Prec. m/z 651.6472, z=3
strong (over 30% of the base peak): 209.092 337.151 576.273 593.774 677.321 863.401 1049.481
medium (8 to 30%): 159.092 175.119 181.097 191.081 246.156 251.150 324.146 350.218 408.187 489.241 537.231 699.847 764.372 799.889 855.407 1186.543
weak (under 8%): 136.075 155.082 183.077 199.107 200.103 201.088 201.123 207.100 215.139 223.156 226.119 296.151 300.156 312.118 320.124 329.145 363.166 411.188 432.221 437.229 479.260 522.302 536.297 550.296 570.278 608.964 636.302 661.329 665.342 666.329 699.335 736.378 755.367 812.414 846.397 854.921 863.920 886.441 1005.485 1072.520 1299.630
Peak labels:
175.119 → y1
246.156 → y2
432.221 → y4
489.241 → y5
576.273 → y6
677.321 → y7
863.401 → y8
1049.481 → y9
1186.543 → y10
593.774 → y10++
1299.630 → y11
699.847 → y12++
764.372 → y13++
799.889 → y14++
863.920 → y15++
755.367 → y13-H2O++
854.921 → y15-H2O++
855.407 → y15-NH3++
209.092 → b2-H2O
337.151 → b3-H2O
408.187 → b4-H2O
537.231 → b5-H2O
636.302 → b6-H2O
886.441 → b8-H2O
1072.520 → b9-H2O
199.107 → a2
183.077 → int(AE-H2O)
200.103 → int(QA)
201.088 → int(AE)
223.156 → int(LH-CO)
226.119 → int(PQ)
251.150 → int(LH)
296.151 → int(HW-CO)
300.156 → int(AEV)
324.146 → int(HW)
329.145 → int(QAE)
350.218 → int(VLH)
437.229 → int(LHW)
479.260 → int(EVLH)
536.297 → int(VLHW)
159.092 → imm W
Proposed peptide: EPQAEVLHWWTSGGEAR, probability 99%
PTMs: none
Monoisotopic mass: 1951.9177 Da
Explained intensity: 85%
Source protein: Probable sugar-binding periplasmic protein (Pden_3404, A1B7I1)
Protein positions: 22-38
Protein's organism: Paracoccus denitrificans
Precursor neutral mass: 1951.920 Da
Termini: one end was not made by the enzyme

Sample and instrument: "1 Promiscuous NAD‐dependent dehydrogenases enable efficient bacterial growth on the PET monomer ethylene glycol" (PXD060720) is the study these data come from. Material from Paracoccus denitrificans SD1 was analysed. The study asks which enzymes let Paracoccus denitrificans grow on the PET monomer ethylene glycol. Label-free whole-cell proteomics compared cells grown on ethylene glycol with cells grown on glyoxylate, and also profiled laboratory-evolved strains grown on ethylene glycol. Protein cleavage by trypsin. Tandem mass spectra were obtained on Orbitrap Exploris 480 by means of HCD fragmentation.